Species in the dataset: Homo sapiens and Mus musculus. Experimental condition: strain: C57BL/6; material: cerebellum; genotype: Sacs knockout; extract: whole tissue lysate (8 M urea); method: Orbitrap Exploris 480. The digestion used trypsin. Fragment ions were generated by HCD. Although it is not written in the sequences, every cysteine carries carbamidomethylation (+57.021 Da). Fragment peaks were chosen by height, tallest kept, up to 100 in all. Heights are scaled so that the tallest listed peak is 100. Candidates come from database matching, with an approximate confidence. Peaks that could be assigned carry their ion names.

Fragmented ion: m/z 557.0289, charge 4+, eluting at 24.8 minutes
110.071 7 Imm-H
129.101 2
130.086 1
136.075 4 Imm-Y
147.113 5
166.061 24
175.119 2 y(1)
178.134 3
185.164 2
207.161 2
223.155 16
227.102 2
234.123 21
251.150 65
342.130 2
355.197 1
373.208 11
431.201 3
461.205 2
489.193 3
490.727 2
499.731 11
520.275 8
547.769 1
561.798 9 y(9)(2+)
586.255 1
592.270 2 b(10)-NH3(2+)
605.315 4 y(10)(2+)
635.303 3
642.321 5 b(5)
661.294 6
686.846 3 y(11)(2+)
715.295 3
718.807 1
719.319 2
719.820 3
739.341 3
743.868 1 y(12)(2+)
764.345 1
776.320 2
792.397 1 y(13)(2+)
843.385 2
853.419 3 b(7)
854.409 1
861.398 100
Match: RLQEDPNYSPQRFPNAHR
How sure: fairly confident, 90%
Chemical formula: C96H145N33O29 | Theoretical neutral mass: 2224.0886 Da | Intensity explained: 12% | Bond coverage: 6 of 17 | Protein: Large proline-rich protein BAG6 (Bag6, Q9Z1R2) | Location: 1131-1148 | Observed mass: 2224.086 Da